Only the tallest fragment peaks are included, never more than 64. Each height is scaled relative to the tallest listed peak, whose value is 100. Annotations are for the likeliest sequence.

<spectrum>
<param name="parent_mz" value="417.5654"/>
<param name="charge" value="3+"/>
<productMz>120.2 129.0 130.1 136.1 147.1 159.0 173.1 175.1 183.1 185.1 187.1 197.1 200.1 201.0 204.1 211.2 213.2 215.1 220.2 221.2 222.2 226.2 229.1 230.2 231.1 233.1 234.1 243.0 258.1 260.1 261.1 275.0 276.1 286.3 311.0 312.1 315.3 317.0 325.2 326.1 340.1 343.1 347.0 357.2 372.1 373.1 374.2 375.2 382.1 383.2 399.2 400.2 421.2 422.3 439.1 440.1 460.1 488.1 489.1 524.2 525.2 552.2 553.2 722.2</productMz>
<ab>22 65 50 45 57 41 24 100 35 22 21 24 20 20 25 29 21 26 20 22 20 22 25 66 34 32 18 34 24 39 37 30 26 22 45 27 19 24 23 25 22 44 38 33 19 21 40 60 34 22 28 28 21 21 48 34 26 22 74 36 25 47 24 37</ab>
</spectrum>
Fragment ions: 129.0 -> y1-H2O | 136.1 -> Imm-Y | 147.1 -> y1 | 220.2 -> b3^2 | 260.1 -> y2 | 275.0 -> b2-NH3 | 325.2 -> b5^2 | 374.2 -> y3 | 382.1 -> b6^2 | 439.1 -> b3 | 489.1 -> y4 | 552.2 -> b4
Best candidate: KYM[Oxidation]LPLDNLK, 0.99
Modifications: oxidation on M3; Precursor error: +0.3 ppm; Explained intensity: 25%; Bond coverage: 7 of 9; Observed mass: 1249.674 Da; Order not shown by the fragments: K1-M3

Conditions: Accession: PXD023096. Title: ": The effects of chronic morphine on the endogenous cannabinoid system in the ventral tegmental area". The analysed material came from Rattus norvegicus. The sample: strain: Sprague Dawley; material: ventral tegmental area tissue; extract: RIPA lysate, SDS-PAGE in-gel trypsin digest. For these measurements the instrument was Orbitrap Fusion Lumos. Low-resolution MS/MS; allow 0.5 m/z on fragment masses.